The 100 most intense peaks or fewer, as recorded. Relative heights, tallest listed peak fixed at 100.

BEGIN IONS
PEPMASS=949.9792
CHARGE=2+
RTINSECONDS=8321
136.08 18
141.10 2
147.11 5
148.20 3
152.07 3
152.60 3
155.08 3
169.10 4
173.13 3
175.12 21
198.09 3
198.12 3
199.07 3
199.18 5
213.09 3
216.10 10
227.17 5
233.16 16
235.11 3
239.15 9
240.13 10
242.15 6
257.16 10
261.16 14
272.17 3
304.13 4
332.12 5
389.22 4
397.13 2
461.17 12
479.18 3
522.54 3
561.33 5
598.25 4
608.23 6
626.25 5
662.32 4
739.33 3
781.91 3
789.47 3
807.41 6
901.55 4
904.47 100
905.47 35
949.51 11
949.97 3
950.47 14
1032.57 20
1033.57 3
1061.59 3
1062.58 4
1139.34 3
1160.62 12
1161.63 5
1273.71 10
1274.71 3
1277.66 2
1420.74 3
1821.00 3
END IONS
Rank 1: EGYEFLQKPPAGFYPR (near certain)
Error: +4.0 ppm; Share of listed intensity explained: 69%; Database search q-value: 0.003; Protein match: MICOS complex subunit (APOO, H0ZA96); Taxon: Taeniopygia guttata; Residues the ladder does not order: E1-E4, P10-Y14
Peaks accounted for: [(136.08, "Y immonium"), (141.10, "PA-CO internal"), (169.10, "PA internal"), (175.12, "y1"), (233.16, "FL-CO internal"), (242.15, "LQ internal"), (257.16, "QK internal"), (261.16, "FL internal"), (272.17, "y2"), (332.12, "b3-H2O"), (461.17, "b4-H2O"), (479.18, "b4"), (598.25, "a5"), (608.23, "b5-H2O"), (626.25, "b5"), (739.33, "b6"), (807.41, "y7"), (904.47, "y8"), (905.47, "y8 M+1"), (949.97, "precursor^2"), (1032.57, "y9"), (1033.57, "y9 M+1"), (1160.62, "y10"), (1161.63, "y10 M+1"), (1273.71, "y11"), (1274.71, "y11 M+1")]

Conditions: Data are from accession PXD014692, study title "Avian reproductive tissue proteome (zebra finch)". This sample is of Taeniopygia guttata origin. Sample details: run type: fraction series; extract: RIPA buffer protein extract, SDS-PAGE in-gel tryptic digest. Cleaved with trypsin. Fragmentation by HCD; spectra measured on Q Exactive.